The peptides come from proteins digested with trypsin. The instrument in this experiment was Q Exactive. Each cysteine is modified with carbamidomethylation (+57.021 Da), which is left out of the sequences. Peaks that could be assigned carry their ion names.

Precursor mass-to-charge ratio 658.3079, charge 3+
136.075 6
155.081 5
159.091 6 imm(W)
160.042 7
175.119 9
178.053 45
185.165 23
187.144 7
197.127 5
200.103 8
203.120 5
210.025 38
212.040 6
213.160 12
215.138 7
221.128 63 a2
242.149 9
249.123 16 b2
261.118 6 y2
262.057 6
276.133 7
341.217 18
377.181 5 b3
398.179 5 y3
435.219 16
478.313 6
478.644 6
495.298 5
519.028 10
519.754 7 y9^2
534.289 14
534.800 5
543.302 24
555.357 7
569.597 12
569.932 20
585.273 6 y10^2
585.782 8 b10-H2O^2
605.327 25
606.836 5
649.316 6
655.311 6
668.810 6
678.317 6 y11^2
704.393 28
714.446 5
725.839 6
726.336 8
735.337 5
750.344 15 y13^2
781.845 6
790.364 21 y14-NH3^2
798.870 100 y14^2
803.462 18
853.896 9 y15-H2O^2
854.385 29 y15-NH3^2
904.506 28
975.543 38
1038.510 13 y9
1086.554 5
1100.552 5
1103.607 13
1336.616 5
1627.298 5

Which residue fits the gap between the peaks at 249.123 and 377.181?
The peaks are 128.058 apart, matching glutamine (Q) with residue mass 128.059.

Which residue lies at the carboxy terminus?
The residue is glutamine (Q).

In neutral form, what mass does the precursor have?
It comes to 1971.902 Da, via (m/z − 1.00728) × 3.

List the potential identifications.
{"TFQPGSWMPRDGKSHNQ": "99%"}

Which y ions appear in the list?
y2, y3, y9, y10, y11, y13 and y14.